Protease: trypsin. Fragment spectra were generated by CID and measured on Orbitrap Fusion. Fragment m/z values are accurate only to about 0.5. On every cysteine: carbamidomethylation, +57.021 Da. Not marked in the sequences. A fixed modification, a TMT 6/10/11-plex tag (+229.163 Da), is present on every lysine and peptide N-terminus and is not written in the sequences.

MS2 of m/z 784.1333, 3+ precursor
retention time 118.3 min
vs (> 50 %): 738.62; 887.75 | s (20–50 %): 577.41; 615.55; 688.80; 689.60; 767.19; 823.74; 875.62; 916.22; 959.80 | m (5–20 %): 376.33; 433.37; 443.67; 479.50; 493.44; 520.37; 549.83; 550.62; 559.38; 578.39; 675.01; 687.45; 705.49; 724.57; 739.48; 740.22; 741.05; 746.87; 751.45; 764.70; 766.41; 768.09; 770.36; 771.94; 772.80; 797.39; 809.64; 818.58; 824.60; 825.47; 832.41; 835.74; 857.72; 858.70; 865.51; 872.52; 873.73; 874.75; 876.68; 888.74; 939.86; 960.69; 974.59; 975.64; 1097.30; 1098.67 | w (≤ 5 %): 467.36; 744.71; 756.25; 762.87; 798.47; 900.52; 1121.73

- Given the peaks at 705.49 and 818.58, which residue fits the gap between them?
  The residue mass of leucine or isoleucine (L/I) is 113.08, which matches the gap of 113.09.

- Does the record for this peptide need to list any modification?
  No.

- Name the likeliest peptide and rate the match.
  - GKQNVIMFVGLQGSGK, probability 99%

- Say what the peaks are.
  887.75 is b12 2+; 738.62 is b9 2+; 767.19 is b10 2+; 577.41 is y4; 823.74 is b11 2+; 688.80 is b8 2+ or y15 3+; 875.62 is y7; 615.55 is b7 2+; 916.22 is b13 2+; 959.80 is b14 2+; 705.49 is y5; 520.37 is y3; 876.68 is y7 M+1; 549.83 is b6 2+; 578.39 is y4 M+1; 433.37 is y2; 493.44 is b5 2+; 974.59 is y8; 818.58 is y6; 1098.67 is b6; 559.38 is y4-H2O; 376.33 is y1; 975.64 is y8 M+1; 687.45 is y5-H2O; 1121.73 is y9

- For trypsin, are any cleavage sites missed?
  Yes; the enzyme missed 1, after K2.

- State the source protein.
  Signal recognition particle subunit SRP54 (SRP54, P61011), residues 99 to 114.

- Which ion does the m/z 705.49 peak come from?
  The ion y5 gives the peak at m/z 705.49; it corresponds to the last 5 residues (QGSGK), charge 1+.

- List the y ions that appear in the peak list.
  y1, y2, y3, y4, y5, y6, y7, y8 and y9.